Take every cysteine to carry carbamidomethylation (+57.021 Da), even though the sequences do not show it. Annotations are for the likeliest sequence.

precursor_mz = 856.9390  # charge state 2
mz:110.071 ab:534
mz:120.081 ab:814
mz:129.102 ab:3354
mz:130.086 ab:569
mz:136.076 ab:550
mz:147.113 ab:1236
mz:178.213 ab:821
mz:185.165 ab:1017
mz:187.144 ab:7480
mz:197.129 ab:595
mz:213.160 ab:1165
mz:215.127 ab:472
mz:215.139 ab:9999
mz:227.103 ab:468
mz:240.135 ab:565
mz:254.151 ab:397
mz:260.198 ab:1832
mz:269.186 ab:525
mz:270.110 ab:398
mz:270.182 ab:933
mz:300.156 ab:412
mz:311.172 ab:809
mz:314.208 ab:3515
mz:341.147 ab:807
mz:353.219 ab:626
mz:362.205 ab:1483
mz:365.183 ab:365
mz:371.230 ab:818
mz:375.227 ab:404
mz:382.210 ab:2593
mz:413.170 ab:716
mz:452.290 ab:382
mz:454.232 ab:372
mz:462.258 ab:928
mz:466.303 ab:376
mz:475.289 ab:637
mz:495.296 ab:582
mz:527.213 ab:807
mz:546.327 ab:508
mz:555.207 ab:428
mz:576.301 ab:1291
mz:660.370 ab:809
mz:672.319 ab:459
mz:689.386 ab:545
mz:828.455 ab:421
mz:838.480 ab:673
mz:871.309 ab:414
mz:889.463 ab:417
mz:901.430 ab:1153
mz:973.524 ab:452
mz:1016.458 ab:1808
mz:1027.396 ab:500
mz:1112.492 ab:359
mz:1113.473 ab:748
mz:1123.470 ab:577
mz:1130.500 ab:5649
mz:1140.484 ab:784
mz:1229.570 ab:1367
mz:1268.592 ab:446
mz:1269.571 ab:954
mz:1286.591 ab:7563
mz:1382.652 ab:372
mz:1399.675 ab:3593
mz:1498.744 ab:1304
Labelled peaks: none
First choice: not identified
Neutral mass: 1711.863 Da

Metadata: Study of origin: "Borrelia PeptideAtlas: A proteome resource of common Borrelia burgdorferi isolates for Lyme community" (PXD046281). The sample originates from Borreliella burgdorferi. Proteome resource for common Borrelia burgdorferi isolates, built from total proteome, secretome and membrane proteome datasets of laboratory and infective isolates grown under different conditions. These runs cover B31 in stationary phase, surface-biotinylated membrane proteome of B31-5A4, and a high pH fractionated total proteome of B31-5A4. The sample: run type: fraction series; strain: B31-5A4; extract: total proteome, high pH reversed-phase fractionation; fraction: fraction 13.